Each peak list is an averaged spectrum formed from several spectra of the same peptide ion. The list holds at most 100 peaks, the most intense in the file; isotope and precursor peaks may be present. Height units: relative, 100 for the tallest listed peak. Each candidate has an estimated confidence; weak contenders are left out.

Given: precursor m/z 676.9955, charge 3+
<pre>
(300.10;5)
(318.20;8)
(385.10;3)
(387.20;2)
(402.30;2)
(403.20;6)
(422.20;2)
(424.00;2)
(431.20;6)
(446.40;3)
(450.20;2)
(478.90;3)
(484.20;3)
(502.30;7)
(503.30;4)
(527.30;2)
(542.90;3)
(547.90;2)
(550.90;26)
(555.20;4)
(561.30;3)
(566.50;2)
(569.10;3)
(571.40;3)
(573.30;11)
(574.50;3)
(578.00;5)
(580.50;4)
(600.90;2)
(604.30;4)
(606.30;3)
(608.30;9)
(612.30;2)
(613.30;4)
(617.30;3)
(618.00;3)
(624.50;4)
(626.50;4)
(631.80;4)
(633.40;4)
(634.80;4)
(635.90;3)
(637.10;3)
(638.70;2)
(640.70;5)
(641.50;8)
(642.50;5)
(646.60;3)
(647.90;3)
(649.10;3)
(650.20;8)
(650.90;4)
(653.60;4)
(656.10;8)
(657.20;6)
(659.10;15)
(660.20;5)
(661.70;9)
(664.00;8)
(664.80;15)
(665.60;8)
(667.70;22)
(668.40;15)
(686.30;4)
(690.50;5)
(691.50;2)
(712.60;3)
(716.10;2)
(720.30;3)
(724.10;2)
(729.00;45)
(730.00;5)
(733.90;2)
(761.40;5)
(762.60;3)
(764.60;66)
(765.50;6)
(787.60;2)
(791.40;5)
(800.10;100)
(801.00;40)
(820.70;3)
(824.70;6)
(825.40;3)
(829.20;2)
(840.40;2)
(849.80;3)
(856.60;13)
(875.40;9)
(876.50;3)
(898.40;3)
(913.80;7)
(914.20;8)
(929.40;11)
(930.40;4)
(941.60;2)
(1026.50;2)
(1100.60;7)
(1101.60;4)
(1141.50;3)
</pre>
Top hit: DSDIAALKDPQNAEDELGK (confidence 99%)
Chemical formula: C84H137N23O35 | Explained intensity: 51% | From protein: Phosducin-like protein C2A9.09 (SPBC2A9.09, Q9Y7L1) | Position in protein: 201-219 | Taxon: Schizosaccharomyces pombe
Peak labels:
318.20	b3+
431.20	b4+
446.40	y4+
550.90	y10++
561.30	y5+
573.30	b6+
608.30	y11++
661.70	b13-H2O++ or b13-NH3++
668.40	b7-H2O+
686.30	b7+
729.00	y13++
761.40	y7+
762.60	y7+ isotope
764.60	y14++
800.10	y15++
856.60	y16++
875.40	y8+
876.50	y8+ isotope
914.20	y17++
929.40	b9+
930.40	b9+ isotope
1026.50	b10+
1100.60	y10+
1101.60	y10+ isotope

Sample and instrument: The sample comes from Schizosaccharomyces pombe. The fragments were produced by CID. Fragment masses are of low resolution, good to about 0.5 m/z.